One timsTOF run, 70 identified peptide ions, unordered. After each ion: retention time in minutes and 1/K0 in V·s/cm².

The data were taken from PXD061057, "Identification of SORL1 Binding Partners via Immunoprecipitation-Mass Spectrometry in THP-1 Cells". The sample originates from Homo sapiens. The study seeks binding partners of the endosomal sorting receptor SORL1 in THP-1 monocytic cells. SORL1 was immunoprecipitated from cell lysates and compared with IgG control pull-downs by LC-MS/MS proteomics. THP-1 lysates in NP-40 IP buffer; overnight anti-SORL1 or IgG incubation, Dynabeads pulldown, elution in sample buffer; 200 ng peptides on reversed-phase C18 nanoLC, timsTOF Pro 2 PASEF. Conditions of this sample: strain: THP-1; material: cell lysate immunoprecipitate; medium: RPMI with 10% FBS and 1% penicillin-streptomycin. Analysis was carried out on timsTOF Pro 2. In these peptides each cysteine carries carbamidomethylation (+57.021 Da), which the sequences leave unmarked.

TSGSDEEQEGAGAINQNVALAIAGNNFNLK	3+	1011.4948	61.0	1.035
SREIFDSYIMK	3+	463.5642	41.2	0.749
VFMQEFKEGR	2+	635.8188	29.6	0.943
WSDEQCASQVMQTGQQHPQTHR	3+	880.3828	28.4	0.954
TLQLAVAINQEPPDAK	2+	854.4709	46.8	1.109
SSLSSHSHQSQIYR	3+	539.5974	13.0	0.791
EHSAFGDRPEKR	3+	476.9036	3.1	0.746
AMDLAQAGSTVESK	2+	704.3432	32.3	0.947
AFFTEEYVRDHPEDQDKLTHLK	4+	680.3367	38.8	0.899
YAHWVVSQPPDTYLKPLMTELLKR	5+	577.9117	64.2	0.847
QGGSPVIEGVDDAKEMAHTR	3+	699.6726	37.9	0.904
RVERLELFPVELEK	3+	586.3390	48.2	0.882
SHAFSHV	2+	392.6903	5.1	0.741
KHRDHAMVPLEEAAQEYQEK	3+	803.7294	29.5	0.923
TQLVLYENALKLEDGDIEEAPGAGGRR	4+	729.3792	53.7	0.959
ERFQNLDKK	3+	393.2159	11.2	0.679
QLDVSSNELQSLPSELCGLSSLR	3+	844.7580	65.3	1.065
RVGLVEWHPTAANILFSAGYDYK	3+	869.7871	59.2	0.973
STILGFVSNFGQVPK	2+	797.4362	64.0	1.052
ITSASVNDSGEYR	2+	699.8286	22.4	0.946
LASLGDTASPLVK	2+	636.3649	40.6	0.927
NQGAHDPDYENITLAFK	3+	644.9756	45.4	0.834
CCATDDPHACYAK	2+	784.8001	15.2	0.980
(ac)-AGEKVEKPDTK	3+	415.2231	13.6	0.743
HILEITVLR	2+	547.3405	42.2	0.880
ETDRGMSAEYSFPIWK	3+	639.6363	51.6	0.860
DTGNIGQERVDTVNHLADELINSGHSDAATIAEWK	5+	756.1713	63.2	0.962
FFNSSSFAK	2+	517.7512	33.4	0.830
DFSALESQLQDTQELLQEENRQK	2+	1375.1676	63.8	1.355
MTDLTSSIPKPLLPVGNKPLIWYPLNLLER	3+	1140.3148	67.7	1.195
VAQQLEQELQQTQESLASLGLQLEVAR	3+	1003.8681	68.4	1.173
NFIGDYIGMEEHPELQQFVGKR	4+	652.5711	58.0	0.883
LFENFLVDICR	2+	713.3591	64.8	0.971
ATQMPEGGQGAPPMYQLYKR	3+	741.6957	40.1	0.885
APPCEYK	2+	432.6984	11.9	0.756
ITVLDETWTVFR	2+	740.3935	64.8	0.980
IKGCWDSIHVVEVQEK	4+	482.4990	37.9	0.819
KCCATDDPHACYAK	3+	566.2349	12.2	0.852
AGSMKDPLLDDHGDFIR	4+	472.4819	43.1	0.804
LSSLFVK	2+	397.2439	34.1	0.743
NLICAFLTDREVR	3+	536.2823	52.5	0.806
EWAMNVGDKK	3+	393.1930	24.2	0.707
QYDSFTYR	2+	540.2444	28.7	0.851
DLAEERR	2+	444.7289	7.7	0.784
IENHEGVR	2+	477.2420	2.6	0.792
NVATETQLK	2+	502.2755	18.1	0.816
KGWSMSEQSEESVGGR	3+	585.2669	26.3	0.810
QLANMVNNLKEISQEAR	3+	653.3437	48.2	0.886
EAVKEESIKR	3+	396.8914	10.3	0.726
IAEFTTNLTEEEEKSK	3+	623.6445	35.4	0.831
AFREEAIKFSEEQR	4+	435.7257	29.7	0.767
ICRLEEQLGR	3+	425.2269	24.8	0.746
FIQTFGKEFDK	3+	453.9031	36.5	0.757
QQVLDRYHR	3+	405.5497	13.9	0.690
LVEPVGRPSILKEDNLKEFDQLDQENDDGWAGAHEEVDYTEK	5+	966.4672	53.7	0.998
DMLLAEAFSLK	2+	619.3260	65.1	0.940
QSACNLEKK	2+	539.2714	1.3	0.836
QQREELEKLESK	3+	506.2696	17.1	0.778
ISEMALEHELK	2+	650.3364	34.1	0.974
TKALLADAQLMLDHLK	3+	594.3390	56.0	0.863
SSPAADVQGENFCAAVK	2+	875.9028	36.6	1.040
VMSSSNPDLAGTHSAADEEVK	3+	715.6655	27.5	0.937
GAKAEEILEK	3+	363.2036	18.0	0.717
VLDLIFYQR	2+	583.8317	56.1	0.894
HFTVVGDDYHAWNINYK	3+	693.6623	45.3	0.927
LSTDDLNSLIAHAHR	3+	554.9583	44.4	0.795
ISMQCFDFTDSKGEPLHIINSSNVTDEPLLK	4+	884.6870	62.7	0.944
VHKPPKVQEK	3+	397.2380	0.3	0.718
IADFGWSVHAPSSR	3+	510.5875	41.7	0.777
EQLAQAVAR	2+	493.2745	21.1	0.815